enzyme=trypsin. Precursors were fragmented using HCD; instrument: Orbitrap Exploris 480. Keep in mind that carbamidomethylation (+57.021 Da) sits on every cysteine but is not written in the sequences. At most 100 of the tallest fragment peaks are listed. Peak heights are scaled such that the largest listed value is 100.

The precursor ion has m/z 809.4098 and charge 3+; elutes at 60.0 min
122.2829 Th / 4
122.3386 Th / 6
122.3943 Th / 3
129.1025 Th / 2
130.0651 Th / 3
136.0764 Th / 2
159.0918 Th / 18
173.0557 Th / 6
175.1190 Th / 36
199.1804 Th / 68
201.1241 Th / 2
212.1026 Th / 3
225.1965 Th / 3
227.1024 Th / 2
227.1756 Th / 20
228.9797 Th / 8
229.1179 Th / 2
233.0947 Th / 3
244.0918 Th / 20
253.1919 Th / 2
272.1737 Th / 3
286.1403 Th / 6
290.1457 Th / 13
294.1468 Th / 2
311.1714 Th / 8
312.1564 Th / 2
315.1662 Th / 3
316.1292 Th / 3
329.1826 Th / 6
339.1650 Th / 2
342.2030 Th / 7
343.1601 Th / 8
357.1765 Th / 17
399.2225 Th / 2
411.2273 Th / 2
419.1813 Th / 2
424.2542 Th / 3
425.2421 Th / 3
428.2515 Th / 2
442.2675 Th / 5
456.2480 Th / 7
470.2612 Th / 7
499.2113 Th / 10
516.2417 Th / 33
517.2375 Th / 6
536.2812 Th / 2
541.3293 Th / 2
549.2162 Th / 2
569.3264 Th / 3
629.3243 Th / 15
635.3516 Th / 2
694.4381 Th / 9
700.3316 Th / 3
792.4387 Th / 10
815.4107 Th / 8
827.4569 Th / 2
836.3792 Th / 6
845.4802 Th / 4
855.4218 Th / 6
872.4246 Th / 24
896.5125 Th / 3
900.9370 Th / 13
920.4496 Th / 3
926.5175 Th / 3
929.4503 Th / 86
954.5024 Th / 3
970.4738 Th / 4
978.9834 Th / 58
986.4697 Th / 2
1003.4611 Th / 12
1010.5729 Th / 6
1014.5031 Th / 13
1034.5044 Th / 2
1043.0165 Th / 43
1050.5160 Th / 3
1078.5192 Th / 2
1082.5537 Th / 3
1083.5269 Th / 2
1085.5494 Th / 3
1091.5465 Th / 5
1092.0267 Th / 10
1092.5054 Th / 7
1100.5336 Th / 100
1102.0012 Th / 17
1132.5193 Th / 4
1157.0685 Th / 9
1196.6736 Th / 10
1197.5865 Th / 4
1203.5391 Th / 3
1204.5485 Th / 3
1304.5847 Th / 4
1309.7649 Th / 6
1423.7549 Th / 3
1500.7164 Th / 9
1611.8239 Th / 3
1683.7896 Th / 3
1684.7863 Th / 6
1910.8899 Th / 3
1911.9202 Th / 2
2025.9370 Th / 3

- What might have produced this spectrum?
  LLN(deam)GAVGGSRPVTAEMGWLPEDR
Match probability: 99%

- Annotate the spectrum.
  1100.5336: y21++, 929.4503: y17++, 199.1804: a2, 978.9834: y18++, 1043.0165: y20++, 175.1190: y1, 516.2417: y4, 872.4246: y7, 244.0918: internal N(deam)GA, 227.1756: b2, 159.0918: immonium W, 357.1765: internal LN(deam)GA, 629.3243: y5, 900.9370: y16++, 1014.5031: y19++, 290.1457: y2, 1003.4611: y8, 499.2113: y4-NH3, 1092.0267: y21-NH3++, 1157.0685: y22++, 1500.7164: y13, 343.1601: internal N(deam)GAV, 815.4107: y6, 470.2612: b5, 342.2030: b3, 286.1403: internal LN(deam)G, 173.0557: internal N(deam)G, 442.2675: a5, 1132.5193: y9, 970.4738: y18-NH3++, 1304.5847: y11, 1423.7549: b15, 315.1662: y5++, 926.5175: b10, 1611.8239: b17, 920.4496: y17-H2O++, 1204.5485: y10 iso1, 569.3264: b6, 1203.5391: y10, 201.1241: internal VT, 1034.5044: y20-NH3++, 229.1179: internal LN(deam), 227.1024: internal PE, 399.2225: b4

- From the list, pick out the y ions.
  y1, y2, y4, y5, y6, y7, y8, y9, y10, y11, y13, y16, y17, y18, y19, y20, y21 and y22.

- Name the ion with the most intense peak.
  The peak at m/z 1100.5336 is assigned to y21++, which represents the last 21 residues (NGAVGGSRPVTAEMGWLPEDR), charge 2+.